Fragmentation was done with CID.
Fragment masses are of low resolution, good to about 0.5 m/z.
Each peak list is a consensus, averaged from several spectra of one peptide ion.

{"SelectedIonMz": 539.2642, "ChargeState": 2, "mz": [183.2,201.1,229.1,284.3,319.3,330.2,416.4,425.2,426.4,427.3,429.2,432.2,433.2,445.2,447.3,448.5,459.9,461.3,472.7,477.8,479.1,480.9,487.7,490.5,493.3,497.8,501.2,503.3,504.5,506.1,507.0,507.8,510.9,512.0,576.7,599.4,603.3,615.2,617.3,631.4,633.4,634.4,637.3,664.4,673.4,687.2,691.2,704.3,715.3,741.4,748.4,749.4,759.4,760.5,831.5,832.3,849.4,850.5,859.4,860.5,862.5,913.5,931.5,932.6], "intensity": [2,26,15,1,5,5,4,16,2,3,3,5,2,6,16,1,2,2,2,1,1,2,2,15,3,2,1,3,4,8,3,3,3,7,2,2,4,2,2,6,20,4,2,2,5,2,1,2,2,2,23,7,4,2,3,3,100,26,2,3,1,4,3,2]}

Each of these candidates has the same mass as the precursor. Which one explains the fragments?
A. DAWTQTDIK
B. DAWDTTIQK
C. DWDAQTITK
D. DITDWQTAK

Answer: D

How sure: 99%
Annotation:
y3 +TAK: 319.3
y4 +Q: 447.3
y5 +W: 633.4
y6 +D: 748.4
y7 +T: 849.4
y7++: 425.2
b2 +DI: 229.1
b3 +T: 330.2
b4 +D: 445.2
b5 +W: 631.4
b6 +Q: 759.4
b7 +T: 860.5
b8 +A: 931.5
y4-H2O: 429.2
y7-H2O: 831.5
b4-H2O: 427.3
b6-H2O: 741.4
b8-H2O: 913.5
a5: 603.3
a2 or y2-NH3: 201.1
y5 13C: 634.4
y6 13C: 749.4
b6 13C: 760.5
y7 13C: 850.5